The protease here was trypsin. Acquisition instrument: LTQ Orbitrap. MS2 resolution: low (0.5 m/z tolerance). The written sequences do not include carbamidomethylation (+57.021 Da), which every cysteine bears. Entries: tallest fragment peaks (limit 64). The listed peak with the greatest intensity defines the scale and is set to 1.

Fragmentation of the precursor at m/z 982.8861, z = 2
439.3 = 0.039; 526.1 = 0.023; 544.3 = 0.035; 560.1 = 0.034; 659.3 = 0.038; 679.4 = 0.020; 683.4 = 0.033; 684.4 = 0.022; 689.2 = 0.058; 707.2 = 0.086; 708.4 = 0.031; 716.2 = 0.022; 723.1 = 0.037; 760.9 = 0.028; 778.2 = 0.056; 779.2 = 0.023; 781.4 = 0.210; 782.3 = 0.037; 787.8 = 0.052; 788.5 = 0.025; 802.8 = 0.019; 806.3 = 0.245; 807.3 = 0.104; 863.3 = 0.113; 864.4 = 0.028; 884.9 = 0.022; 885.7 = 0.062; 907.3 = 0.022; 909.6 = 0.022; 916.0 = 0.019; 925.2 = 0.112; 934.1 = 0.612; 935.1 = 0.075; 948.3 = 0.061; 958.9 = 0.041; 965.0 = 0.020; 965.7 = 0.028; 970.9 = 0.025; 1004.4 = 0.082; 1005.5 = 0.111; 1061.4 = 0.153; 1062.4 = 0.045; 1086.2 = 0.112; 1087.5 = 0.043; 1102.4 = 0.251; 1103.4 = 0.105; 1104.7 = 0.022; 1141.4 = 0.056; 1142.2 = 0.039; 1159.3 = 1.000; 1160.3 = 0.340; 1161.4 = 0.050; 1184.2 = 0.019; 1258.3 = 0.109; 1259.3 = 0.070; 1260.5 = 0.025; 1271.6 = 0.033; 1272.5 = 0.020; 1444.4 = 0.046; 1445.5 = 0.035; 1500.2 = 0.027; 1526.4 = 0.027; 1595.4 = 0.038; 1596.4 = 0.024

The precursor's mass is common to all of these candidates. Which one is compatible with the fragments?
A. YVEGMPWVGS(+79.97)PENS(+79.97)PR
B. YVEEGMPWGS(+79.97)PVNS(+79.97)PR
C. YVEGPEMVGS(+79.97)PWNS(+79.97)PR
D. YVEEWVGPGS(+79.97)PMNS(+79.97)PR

Answer: D
Count of matched b and y ions: 5 for A, 7 for B, 4 for C and 15 for D.

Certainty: 0.99
What each peak is:
y10+	1159.3
p-H3PO4++	934.1
y10+ iso1	1160.3
y9+	1102.4
b6+	806.3
y6+	781.4
y10-H3PO4+	1061.4
b7+	863.3
b10-H3PO4+	1086.2
y8+	1005.5
y11+	1258.3
y9+ iso1	1103.4
b6+ iso1	807.3
b5+	707.2
y9-H3PO4+	1004.4
y11+ iso1	1259.3
y7+	948.3
b5-H2O+	689.2
y10-H2O+	1141.4
y12+	1444.4
y10-H3PO4+ iso1	1062.4
y10-H2O+ iso1	1142.2
y3+	439.3
b14-H3PO4+	1595.4
y6+ iso1	782.3
y12+ iso1	1445.5
y6-H3PO4+	683.4
b5+ iso1	708.4
b7+ iso1	864.4
b13+	1526.4
b14-H3PO4+ iso1	1596.4
y8-H3PO4+	907.3
a5+	679.4
y14-H3PO4++	802.8